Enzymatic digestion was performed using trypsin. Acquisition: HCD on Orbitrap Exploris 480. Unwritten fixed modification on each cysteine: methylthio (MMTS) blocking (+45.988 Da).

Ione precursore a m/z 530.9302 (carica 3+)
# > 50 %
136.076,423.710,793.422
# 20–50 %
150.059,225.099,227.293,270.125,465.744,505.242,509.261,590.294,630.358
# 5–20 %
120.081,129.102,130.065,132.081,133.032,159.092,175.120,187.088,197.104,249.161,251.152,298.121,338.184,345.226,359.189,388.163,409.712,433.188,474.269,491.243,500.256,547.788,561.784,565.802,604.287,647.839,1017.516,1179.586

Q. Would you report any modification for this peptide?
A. Yes. Modification(s): cyclisation to pyroglutamate on the N-terminus.

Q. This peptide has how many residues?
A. It contains 13 residues.

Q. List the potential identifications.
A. [-17.0265]-QWYLSHYGVELGR
Match confidence: 99%

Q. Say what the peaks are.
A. 175.120 [y(1)], 345.226 [y(3)], 474.269 [y(4)], 630.358 [y(6)], 793.422 [y(7)], 465.744 [y(8)(2+)], 1017.516 [y(9)], 509.261 [y(9)(2+)], 565.802 [y(10)(2+)], 298.121 [b(2)], 500.256 [y(9)-H2O(2+)], 270.125 [a(2)], 433.188 [a(3)], 197.104 [SH-CO internal], 225.099 [SH internal], 338.184 [LSH internal], 388.163 [SHY internal], 136.076 [immonium Y], 159.092 [immonium W]

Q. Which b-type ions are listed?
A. b2.

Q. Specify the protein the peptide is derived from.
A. Small ribosomal subunit protein eS8z (RPS8A, Q93VG5), residues 112 to 124.